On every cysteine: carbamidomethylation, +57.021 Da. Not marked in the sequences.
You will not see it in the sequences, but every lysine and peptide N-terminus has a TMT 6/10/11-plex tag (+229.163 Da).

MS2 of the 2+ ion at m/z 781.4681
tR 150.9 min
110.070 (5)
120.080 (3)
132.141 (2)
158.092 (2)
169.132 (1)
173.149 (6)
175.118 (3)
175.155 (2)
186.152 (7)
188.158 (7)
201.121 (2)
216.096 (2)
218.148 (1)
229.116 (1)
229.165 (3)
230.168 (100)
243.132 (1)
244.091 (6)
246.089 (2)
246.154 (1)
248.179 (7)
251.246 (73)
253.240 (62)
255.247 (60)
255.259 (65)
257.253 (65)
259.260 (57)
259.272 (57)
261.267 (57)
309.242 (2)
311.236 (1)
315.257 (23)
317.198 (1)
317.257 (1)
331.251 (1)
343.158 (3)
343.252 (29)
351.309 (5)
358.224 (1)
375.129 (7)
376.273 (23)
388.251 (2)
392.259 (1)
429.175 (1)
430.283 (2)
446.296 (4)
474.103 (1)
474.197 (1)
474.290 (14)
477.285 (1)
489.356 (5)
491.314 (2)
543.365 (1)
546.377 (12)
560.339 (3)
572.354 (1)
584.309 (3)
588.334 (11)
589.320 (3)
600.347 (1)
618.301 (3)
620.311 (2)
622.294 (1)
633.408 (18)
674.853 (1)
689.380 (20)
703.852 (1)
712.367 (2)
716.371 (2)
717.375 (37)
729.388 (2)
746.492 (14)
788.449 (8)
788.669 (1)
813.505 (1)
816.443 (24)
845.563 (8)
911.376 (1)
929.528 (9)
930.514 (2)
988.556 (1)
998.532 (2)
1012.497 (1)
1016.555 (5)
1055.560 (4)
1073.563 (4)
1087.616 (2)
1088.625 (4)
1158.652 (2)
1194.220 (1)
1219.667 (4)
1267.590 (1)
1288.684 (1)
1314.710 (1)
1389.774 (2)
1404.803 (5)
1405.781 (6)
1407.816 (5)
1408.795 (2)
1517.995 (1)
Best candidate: LMNEVLSGIK
P(correct): 99%
Other contenders: none
Modified residues: only the fixed ones
Monoisotopic mass: 1560.9315 Da
Error: -6.3 ppm
Bonds covered: 9 of 9
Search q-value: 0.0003
From protein: ABC-type glutathione-S-conjugate transporter (MGAL_10B069087, A0A8B6BQI9)
Species: Mytilus galloprovincialis
Measured neutral mass: 1560.922 Da
Stretches of unproven order: none
What each peak is: y1 = 376.273, y2 = 489.356, y3 = 546.377, y4 = 633.408, y5 = 746.492, y6 = 845.563, b1 = 343.252, b2 = 474.290, b3 = 588.334, b4 = 717.375, b5 = 816.443, b6 = 929.528, b7 = 1016.555, b8-H2O = 1055.560, a1 = 315.257, a2 = 446.296, a3 = 560.339, a4 = 689.380, a5 = 788.449, a7 = 988.556, internal-NEV = 343.158, internal-MNE = 375.129, internal-MNEV = 474.197, cleaved tag = 230.168

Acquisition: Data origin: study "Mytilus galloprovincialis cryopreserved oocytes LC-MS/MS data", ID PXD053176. The sample was sourced from Mytilus galloprovincialis. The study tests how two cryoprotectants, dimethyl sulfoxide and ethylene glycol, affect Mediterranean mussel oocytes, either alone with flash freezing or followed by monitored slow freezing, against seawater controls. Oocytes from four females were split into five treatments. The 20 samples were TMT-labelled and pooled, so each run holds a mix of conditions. Recorded for this sample: material: oocytes; multiplexed conditions: seawater control, DMSO 1.5 M, ethylene glycol 1.5 M, each cryoprotectant with flash freezing or monitored slow freezing; fraction: 7. Digestion was done with trypsin. MS/MS acquired on LTQ Orbitrap Elite.